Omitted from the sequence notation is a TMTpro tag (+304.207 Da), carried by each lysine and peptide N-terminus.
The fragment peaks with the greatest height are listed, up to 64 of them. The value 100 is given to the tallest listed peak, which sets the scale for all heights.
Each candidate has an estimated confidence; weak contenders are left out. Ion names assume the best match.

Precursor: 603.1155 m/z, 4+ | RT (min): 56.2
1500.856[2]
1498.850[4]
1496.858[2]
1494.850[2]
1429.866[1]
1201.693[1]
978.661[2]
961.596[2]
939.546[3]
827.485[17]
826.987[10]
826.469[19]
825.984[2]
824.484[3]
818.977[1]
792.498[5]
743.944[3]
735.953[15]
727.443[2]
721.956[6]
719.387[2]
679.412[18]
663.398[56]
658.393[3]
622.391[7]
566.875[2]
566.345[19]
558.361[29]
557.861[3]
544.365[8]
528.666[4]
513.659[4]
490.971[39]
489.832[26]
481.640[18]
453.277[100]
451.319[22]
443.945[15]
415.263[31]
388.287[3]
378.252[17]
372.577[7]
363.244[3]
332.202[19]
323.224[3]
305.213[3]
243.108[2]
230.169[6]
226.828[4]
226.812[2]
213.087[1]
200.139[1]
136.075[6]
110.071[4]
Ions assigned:
| m/z | ion |
|---|---|
| 453.277 | b6^3 |
| 663.398 | y3 |
| 490.971 | b7^3 |
| 415.263 | b5^3 |
| 558.361 | b4^2 |
| 489.832 | b3^2 |
| 451.319 | y1 |
| 332.202 | y3^2 |
| 566.345 | y2 |
| 679.412 | b6^2 |
| 735.953 | b7^2 |
| 372.577 | b4^3 |
| 622.391 | b5^2 |
| 136.075 | Imm-Y |
| 792.498 | b8^2 |
| 110.071 | Imm-H |
| 528.666 | b8^3 |
| 305.213 | whole tag |
| 939.546 | y5 |
| 243.108 | internal QN |
| 978.661 | b3 |
| 727.443 | b7-17^2 |
| 213.087 | internal PD |
Match: KLQHQNLLYPDK (confidence 99%)
Modifications: only the fixed ones
Formula: C92[13C]21H184N22[15N]6O28
Cleavages seen: 9 of 11
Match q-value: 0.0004
Stretches of unproven order: K1-Q3

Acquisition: enzyme=trypsin. For these measurements the instrument was Orbitrap Fusion Lumos.